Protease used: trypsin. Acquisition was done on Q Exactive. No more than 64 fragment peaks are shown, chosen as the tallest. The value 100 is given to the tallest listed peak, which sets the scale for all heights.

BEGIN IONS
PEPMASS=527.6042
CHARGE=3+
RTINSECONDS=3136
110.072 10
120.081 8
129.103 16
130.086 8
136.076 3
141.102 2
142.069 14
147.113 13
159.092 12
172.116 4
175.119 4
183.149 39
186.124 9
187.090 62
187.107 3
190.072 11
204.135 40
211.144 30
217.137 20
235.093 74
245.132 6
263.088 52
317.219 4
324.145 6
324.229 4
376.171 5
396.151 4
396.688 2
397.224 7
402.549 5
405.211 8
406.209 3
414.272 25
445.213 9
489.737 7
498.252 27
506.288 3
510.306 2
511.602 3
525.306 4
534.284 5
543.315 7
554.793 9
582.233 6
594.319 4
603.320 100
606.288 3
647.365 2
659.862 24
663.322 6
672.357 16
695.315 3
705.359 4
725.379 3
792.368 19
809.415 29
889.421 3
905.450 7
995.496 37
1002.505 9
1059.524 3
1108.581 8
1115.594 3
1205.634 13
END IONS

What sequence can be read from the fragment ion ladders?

A precursor at m/z 527.6042 with charge 3+ means a neutral mass of 1579.791 Da.

y series from the C-terminal end, starting value H2O + H+ (19.018):
y1 147.113: +128.095 = K
y2 204.135: +57.022 = G
y3 317.219: +113.084 = L/I
y4 414.272: +97.053 = P
y5 543.315: +129.043 = E
y6 672.357: +129.042 = E
y7 809.415: +137.058 = H
y8 995.496: +186.081 = W
y9 1108.581: +113.085 = L/I
y10 1205.634: +97.053 = P
Delta (MH+ - last y): 375.16 = a gap, left open

Stepping through the b ions from the N-terminus, beginning from a proton (1.007):
b2 263.088: +262.081 = a gap (could be D + F, or D + M(+15.99), or M + M, in either order)
b3 376.171: +113.083 = L/I

That gives [gap 262.081]LPLWHEEPLGK; these steps do not settle the rest. Any L could be I.

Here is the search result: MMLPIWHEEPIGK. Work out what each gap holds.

- MM: calculated 262.081, observed 262.081
Its calculated mass is 1579.789 Da, and the precursor gives 1579.791.

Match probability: 99%
Peaks accounted for: 147.113 y1; 204.135 y2; 317.219 y3; 414.272 y4; 543.315 y5; 672.357 y6; 809.415 y7; 405.211 y7^2; 995.496 y8; 498.252 y8^2; 1108.581 y9; 554.793 y9^2; 1205.634 y10; 603.320 y10^2; 402.549 y10^3; 659.862 y11^2; 725.379 y12^2; 263.088 b2; 376.171 b3; 129.103 y1-18; 130.086 y1-17; 186.124 y2-18; 187.107 y2-17; 525.306 y5-18; 489.737 y8-17^2; 594.319 y10-18^2; 235.093 a2; 183.149 int(LP-28); 211.144 int(LP); 217.137 int(ML-28); 245.132 int(ML); 324.145 int(WH); 324.229 int(LPI); 396.151 int(HEE); 397.224 int(PIW); 510.306 int(LPIW); 534.284 int(PIWH); 582.233 int(WHEE); 663.322 int(PIWHE); 792.368 int(PIWHEE); 110.072 imm(H); 159.092 imm(W)